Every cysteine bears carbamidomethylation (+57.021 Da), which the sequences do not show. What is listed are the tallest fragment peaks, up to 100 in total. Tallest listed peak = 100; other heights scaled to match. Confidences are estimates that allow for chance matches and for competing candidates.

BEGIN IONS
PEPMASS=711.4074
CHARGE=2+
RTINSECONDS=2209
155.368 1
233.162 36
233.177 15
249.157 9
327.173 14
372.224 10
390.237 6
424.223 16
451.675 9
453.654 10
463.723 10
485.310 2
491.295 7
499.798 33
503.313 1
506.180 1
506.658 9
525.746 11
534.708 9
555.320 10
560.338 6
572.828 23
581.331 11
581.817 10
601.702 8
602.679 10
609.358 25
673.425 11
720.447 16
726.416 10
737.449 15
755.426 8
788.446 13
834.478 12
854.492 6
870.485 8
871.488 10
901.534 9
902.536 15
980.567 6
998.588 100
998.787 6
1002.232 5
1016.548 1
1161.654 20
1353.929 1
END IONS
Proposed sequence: FLYPLDIGIKDK
How sure: 0.99
Lower-ranked matches: none
PTMs: none
Calculated monoisotopic mass: 1420.7966 Da
Precursor error: +2.6 ppm
Share of listed intensity explained: 52%
Observed mass: 1420.800 Da
Residues whose order the peaks leave open: F1-L2, K10-K12
Interpreted peaks: 233.162 is a2+, 372.224 is y3-H2O+, 390.237 is y3+, 424.223 is b3+, 485.310 is y4-H2O+, 499.798 is y9++, 503.313 is y4+, 560.338 is y5+, 581.331 is y10++, 609.358 is int(PLDIGI), 673.425 is y6+, 788.446 is y7+, 901.534 is y8+, 980.567 is y9-H2O+, 998.588 is y9+, 1161.654 is y10+

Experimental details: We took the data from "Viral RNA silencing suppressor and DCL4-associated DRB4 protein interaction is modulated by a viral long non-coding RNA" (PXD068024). The sample derives from Nicotiana benthamiana. Sample conditions: material: leaf; treatment: TurboID-EYFP-p14 (bait); extract: streptavidin enrichment of biotinylated proteins; dose: 200 µM biotin; time: 40 h post-infiltration plus 6 h biotin; method: timsTOF Pro 2, DDA. Protease: trypsin.